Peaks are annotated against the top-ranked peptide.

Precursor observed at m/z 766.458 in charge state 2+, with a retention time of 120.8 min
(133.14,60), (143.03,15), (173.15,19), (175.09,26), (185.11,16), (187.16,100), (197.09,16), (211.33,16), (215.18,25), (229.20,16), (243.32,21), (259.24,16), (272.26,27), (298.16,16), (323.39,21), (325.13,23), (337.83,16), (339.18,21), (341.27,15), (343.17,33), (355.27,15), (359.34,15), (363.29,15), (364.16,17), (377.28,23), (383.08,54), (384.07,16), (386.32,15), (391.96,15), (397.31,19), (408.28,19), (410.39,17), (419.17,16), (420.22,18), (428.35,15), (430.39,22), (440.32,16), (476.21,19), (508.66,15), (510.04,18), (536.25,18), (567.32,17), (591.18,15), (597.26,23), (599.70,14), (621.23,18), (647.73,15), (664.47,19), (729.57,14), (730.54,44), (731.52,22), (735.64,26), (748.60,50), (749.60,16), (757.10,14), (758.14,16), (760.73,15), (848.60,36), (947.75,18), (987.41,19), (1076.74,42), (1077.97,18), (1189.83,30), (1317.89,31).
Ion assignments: 430.39 y4, 664.47 y6 +YA, 735.64 y7 +A, 848.60 y8 +I, 947.75 y9 +V, 1076.74 y10 +E, 1189.83 y11 +I, 1317.89 y13 +GA, 215.18 b2 +TL, 272.26 b3 +G, 343.17 b4 +A, 567.32 b6-H2O, 187.16 a2, 428.35 a5
ID: TLGAIEVIAYAVLAK
Est. probability: 99%
Chemical formula: C72H122N16O20
Explained intensity: 30%
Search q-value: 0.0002
From protein: Jag-related protein (DR_0246, Q9RXR1)
Position in protein: 94-108
Taxon: Deinococcus radiodurans
Precursor neutral mass: 1530.901 Da
Order taken from the database: T1-L2, Y10-A11, V12-K15

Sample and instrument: Cleavage enzyme: trypsin. Fragmented using HCD. Fragment m/z values are accurate only to about 0.5.